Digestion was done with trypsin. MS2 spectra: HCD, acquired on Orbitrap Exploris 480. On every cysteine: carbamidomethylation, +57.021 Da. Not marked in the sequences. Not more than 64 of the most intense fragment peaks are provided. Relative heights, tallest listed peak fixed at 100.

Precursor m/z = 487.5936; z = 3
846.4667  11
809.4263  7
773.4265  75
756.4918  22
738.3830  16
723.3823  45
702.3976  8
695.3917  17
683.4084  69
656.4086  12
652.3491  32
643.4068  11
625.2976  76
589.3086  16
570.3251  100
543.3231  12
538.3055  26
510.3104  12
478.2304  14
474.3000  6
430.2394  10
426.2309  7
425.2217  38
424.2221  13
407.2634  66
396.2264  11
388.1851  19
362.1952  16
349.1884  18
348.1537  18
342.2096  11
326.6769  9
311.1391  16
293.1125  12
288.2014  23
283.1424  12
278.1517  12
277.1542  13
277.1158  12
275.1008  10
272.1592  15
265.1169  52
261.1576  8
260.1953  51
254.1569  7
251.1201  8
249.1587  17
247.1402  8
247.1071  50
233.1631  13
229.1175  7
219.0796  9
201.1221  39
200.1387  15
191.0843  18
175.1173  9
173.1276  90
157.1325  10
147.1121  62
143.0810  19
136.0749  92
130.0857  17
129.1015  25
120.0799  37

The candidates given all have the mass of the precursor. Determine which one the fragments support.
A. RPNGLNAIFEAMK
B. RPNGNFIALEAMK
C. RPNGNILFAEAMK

Best fit: A
In terms of matched b and y ions, the counts are 14 for A, 6 for B and 9 for C.

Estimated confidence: 99%
Fragment assignments:
120.0799  imm. F
129.1015  y1-H2O
130.0857  y1-NH3
147.1121  y1
254.1569  b2
278.1517  y2
326.6769  b6++
348.1537  internal FEA
349.1884  y3
362.1952  b7++
425.2217  b4
478.2304  y4
510.3104  a5
538.3055  b5
625.2976  y5
652.3491  b6
695.3917  a7
723.3823  b7
738.3830  y6
809.4263  y7